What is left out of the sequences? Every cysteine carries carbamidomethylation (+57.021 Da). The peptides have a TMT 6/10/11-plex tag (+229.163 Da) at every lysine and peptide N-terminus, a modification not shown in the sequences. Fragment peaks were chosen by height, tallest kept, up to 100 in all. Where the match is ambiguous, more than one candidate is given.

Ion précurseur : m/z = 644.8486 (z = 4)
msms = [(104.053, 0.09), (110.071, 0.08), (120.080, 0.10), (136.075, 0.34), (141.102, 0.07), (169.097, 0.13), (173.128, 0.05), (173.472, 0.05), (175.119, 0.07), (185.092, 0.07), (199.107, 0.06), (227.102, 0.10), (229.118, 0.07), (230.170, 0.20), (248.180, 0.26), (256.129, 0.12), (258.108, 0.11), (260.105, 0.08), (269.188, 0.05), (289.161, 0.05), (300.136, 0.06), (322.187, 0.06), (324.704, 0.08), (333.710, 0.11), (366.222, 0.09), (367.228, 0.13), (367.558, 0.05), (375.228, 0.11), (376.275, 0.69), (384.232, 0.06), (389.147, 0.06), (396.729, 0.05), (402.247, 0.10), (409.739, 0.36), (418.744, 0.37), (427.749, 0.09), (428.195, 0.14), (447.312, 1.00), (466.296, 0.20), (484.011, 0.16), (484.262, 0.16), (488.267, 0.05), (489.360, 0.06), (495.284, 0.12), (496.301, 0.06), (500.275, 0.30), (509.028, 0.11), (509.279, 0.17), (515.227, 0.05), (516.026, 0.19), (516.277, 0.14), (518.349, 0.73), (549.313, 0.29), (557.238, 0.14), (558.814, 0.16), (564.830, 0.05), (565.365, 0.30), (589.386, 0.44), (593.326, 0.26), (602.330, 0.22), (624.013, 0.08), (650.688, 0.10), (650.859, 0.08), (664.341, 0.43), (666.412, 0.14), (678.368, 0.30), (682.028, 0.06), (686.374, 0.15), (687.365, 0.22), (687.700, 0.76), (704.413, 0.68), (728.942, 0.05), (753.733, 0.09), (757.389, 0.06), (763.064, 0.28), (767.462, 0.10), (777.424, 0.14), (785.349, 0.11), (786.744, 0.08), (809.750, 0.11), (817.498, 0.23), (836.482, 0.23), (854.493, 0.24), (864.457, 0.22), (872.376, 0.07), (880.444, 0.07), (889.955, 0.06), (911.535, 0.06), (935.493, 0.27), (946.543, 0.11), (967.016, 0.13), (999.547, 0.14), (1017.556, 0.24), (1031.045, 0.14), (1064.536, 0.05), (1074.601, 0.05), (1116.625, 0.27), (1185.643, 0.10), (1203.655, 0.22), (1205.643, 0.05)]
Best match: HVVTTSYVSPAMQELDAAAK
Confidence in the match: 0.99
Mods: only the fixed ones
Calculated monoisotopic mass: 2575.3722 Da
Mass error: -2.7 ppm
Source protein: Saccharopine dehydrogenase [NADP(+), L-glutamate-forming] (CTHT_0065790, G0SGC1)
Protein positions: 97-116
Neutral mass: 2575.365 Da
Order taken from the database: none
Annotation: 447.312 [y2], 518.349 [y3], 376.275 [y1], 704.413 [y5], 589.386 [y4], 418.744 [b6-H2O++], 136.075 [imm Y], 678.368 [y11-H2O++], 500.275 [b7-H2O++], 565.365 [b3], 1116.625 [b8], 593.326 [b9-H2O++], 1017.556 [b7], 854.493 [b6], 836.482 [b6-H2O], 817.498 [y6], 602.330 [b9++], 1203.655 [b9], 687.365 [y11++], 230.170 [cleaved tag], 466.296 [b2], 509.279 [b7++], 558.814 [b8++], 686.374 [b11++], 428.195 [internal-PAMQ], 666.412 [b4], 557.238 [internal-PAMQE], 999.547 [b7-H2O], 367.228 [b1], 169.097 [internal-PA], 256.129 [internal-SPA], 258.108 [internal-QE], 333.710 [b4++], 946.543 [y7], 375.228 [b5-H2O++], 1185.643 [b9-H2O], 767.462 [b5], 427.749 [b6++], 104.053 [imm M], 110.071 [imm H], 260.105 [internal-MQ], 650.859 [b10++], 324.704 [b4-H2O++], 141.102 [internal-PA-CO], 229.118 [internal-LD], 185.092 [internal-SP], 880.444 [b14++], 389.147 [internal-MQE], 384.232 [b5++], 300.136 [internal-PAM], 1074.601 [y8], 1205.643 [y9]

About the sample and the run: Sample species: Thermochaetoides thermophila. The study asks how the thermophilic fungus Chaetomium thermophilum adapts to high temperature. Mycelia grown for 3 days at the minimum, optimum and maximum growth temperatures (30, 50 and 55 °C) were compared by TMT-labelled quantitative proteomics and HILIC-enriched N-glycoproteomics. Recorded for this sample: strain: CGMCC 3.17990; material: mycelium; medium: CCM medium; time: 3 days growth; temperature: 30, 50 and 55 °C mixed in one TMT set; fraction: 3. Protease for the digest: trypsin. The mass spectrometer used was Q Exactive Plus, with HCD as the fragmentation method.